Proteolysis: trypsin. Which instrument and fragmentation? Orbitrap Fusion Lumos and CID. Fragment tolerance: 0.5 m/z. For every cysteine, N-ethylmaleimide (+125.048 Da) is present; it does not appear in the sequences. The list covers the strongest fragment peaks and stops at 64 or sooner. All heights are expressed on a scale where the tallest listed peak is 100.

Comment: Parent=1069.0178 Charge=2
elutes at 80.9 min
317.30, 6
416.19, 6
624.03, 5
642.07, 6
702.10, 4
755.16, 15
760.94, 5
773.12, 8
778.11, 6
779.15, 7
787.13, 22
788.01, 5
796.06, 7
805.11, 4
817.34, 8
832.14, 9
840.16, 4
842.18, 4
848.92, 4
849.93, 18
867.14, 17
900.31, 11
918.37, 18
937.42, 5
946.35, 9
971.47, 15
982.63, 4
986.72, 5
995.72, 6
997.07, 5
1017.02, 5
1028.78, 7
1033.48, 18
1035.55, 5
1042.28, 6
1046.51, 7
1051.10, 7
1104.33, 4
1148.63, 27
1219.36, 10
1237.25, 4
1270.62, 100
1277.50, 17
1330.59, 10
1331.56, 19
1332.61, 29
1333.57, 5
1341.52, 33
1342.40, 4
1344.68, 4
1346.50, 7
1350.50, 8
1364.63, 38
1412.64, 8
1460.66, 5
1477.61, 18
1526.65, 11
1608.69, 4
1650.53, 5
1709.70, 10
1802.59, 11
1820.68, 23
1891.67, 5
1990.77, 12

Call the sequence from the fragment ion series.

Neutral mass 2136.021 Da (precursor m/z 1069.0178, 2+).

With water plus a proton (19.018) as the starting point, the y ladder from the C-terminus reads:
y? 317.30: +298.28 = an unread stretch
y? 416.19: +98.89 = V
y? 702.10: +285.91 = an unread stretch
y? 817.34: +115.24 = D
y? 918.37: +101.03 = T
y? 1033.48: +115.11 = D
y? 1148.63: +115.15 = D
y? 1277.50: +128.87 = E
y? 1364.63: +87.13 = S
y? 1477.61: +112.98 = L/I
y? 1608.69: +131.08 = M
y? 1709.70: +101.01 = T
From the end of the y ladder to the whole peptide (MH+): 427.33 = an unread stretch

b-ion ladder, read starting at the N-terminus, from a single proton (1.007):
b? 1104.33: +1103.32 = an unread stretch
b? 1219.36: +115.03 = D
b? 1650.53: +431.17 = an unread stretch
b? 1820.68: +170.15 = a gap (could be A + V, or G + L/I, in either order)
b? 1891.67: +70.99 = A
b? 1990.77: +99.10 = V
From the last b ion to the whole peptide (MH+ - H2O): 128.25 = K/Q

Between the cleavages of b 1650.53 and y 702.10, by the precursor mass: 214.59 = a gap (could be D + V, or L/I + T, or N + T, in either order)
Between the cleavages of b 1650.53 and y 416.19, by the precursor mass: 71.32 = A

So far the sequence reads [gap 427.33]TMLSEDDTD[gap 214.59]AVAV(K/Q), with masses in place of the unread parts. Any L could be I.

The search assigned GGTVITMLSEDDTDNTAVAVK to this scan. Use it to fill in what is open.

- GGTVI: calculated 427.243, observed 427.33
- NT: calculated 215.091, observed 214.59
Total: 2136.026 Da calculated, 2136.021 Da from the precursor.

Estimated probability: 99%
Matched peaks: 317.30 y(3) | 416.19 y(4) | 642.07 b(7)-H2O | 702.10 y(7) | 755.16 b(8)-H2O | 805.11 y(15)²⁺ | 817.34 y(8) | 842.18 b(9)-H2O | 900.31 y(9)-H2O | 918.37 y(9) | 971.47 b(10)-H2O | 1033.48 y(10) | 1104.33 b(11) | 1148.63 y(11) | 1219.36 b(12) | 1277.50 y(12) | 1346.50 y(13)-H2O | 1364.63 y(13) | 1460.66 y(14)-NH3 | 1477.61 y(14) | 1608.69 y(15) | 1650.53 b(16) | 1709.70 y(16) | 1802.59 b(18)-H2O | 1820.68 b(18) | 1891.67 b(19) | 1990.77 b(20)